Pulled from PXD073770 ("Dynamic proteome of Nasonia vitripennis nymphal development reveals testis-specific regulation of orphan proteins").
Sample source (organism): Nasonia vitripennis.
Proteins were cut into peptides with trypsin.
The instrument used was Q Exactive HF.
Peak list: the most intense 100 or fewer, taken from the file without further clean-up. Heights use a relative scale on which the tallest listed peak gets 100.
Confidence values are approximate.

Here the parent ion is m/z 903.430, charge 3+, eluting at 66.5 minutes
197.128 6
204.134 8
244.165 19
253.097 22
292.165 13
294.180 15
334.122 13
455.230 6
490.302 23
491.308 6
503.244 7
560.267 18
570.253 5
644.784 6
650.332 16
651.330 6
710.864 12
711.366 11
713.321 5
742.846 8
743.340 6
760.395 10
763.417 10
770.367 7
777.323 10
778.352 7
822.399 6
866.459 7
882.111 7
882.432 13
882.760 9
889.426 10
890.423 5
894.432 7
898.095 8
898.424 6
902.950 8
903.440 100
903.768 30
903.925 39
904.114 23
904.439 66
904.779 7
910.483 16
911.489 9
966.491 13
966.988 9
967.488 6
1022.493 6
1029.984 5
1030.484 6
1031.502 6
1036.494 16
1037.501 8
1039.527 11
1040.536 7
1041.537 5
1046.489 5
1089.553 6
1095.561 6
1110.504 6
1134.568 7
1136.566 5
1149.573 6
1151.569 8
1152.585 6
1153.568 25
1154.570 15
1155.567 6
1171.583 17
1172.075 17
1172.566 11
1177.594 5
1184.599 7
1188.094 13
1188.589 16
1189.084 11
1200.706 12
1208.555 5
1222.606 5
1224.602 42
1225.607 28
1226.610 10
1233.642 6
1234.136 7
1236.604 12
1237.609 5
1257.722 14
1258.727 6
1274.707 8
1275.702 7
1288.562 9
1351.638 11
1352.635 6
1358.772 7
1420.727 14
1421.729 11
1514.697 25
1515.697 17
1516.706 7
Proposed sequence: WM[Oxidation]ADKEPDKGNPVANEFIC[Carbamidomethyl]PVFK
Match probability: 0.99
Calculated mass: 2707.2774 Da | Cleavages seen: 12 of 22 | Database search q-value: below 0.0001 | Order not shown by the fragments: W1-M2, A3-E6, P7-N11, P12-V13, F22-K23
Fragment assignments: 1224.60 (y10); 1225.61 (y10 13C); 1153.57 (y9); 490.30 (y4); 910.48 (y7); 650.33 (y5); 1188.59 (y21^2 13C); 294.18 (y2); 1154.57 (y9 13C); 1420.73 (y12); 334.12 (b2); 966.49 (y17^2); 1188.09 (y21^2); 710.86 (y12^2); 1189.08 (y21^2 13C2); 1421.73 (y12 13C); 1039.53 (y8); 711.37 (y12^2 13C); 777.32 (b6); 1226.61 (y10 13C2); 763.42 (y6); 1288.56 (b11); 911.49 (y7 13C); 966.99 (y17^2 13C); 742.85 (b13^2); 1040.54 (y8 13C); 967.49 (y17^2 13C2); 644.78 (b11^2); 1030.48 (b18^2 13C); 197.13 (y3^2); 1155.57 (y9 13C2); 651.33 (y5 13C); 491.31 (y4 13C); 713.32 (b6-CH4SO); 1041.54 (y8 13C2); 1029.98 (b18^2)